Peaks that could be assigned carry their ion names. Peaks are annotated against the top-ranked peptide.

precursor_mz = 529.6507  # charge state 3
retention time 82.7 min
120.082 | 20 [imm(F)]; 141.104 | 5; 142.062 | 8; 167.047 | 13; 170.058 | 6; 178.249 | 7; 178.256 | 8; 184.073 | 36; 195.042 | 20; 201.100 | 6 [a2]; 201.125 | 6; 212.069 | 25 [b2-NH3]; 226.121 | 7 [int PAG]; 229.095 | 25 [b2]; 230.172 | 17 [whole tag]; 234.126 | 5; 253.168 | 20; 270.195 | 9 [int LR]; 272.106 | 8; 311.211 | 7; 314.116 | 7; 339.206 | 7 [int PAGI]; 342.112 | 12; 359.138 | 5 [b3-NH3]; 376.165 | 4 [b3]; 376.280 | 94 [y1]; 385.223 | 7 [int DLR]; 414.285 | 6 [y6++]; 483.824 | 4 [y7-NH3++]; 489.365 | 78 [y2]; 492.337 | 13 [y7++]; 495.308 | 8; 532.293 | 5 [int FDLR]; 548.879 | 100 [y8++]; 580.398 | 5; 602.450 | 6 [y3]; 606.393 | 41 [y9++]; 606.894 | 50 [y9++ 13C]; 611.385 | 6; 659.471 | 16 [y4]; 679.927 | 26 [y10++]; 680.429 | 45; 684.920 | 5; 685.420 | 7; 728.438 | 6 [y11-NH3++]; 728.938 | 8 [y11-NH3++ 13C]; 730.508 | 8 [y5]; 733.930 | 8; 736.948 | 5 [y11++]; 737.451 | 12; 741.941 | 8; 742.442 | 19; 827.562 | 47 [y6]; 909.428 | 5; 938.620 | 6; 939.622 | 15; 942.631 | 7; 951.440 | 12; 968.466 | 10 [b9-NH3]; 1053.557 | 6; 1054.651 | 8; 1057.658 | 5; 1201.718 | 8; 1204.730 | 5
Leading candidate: NNFDLRPAGIIK[TMT6plex]
Conf.: almost certain
PTMs: a TMT 6/10/11-plex tag on K12
Molecular formula: C69[13C]4H120N19[15N]O19
Calculated monoisotopic mass: 1585.9143 Da
Cleavages seen: 11 of 11
Species: Desulfitobacterium hafniense

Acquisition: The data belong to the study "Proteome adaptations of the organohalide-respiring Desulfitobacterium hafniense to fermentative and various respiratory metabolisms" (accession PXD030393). Biological source: Desulfitobacterium hafniense DCB-2. Recorded for this sample: strain: DCB-2; material: cells; extract: OFF-Gel peptide fraction; fraction: 10. The proteins were cleaved with trypsin. The mass spectrometer used was Orbitrap Fusion Lumos, with HCD as the fragmentation method.